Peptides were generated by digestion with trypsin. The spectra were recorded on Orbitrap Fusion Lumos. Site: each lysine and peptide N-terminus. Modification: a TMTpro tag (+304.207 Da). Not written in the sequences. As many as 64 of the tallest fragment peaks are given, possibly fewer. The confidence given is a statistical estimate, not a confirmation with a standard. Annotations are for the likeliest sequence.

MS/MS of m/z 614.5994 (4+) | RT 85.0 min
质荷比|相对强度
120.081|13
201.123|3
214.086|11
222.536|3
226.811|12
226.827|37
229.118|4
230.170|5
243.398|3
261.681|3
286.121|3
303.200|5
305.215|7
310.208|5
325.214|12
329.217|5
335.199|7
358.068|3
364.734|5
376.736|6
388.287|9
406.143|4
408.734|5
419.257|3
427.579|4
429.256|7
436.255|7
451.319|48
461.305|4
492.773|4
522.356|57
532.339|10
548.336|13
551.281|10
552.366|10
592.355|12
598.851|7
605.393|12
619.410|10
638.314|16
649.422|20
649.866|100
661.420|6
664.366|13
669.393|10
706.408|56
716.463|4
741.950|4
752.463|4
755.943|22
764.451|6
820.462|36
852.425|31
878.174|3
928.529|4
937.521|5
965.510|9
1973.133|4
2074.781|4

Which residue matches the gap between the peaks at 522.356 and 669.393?
The step is 147.037; methionine (M) with oxidation has residue mass 147.035 and matches it.

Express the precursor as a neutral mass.
2454.368 Da, from (m/z − 1.00728) × 4.

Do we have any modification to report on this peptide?
Yes. Modification(s): oxidation on M11.

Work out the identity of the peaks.
y(1)+	451.319
y(2)+	522.356
y(2)++	261.681
y(3)+	669.393
y(3)++	335.199
y(4)++	408.734
b(1)+	436.255
b(2)+	551.281
b(3)+	638.314
b(5)++	592.355
b(6)++	649.866
b(7)++	706.408
b(8)++	755.943
b(9)++	820.462
y(3)-CH4SO+	605.393
y(3)-CH4SO++	303.200
y(4)-CH4SO+	752.463
y(4)-CH4SO++	376.736
internal SL	201.123
internal DL	229.118
internal KD	548.336
internal LKD	661.420
F immonium	120.081
cleaved tag	305.215

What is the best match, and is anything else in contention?
MDSLKDLVEFM[Oxidation]AK, probability 99%

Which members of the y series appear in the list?
y1, y2, y3 and y4.

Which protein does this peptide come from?
RNA-binding protein KhpA (khpA, Q6ML95), residues 5 to 17.

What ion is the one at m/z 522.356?
m/z 522.356 represents y(2)+, namely the last 2 residues (AK), charge 1+.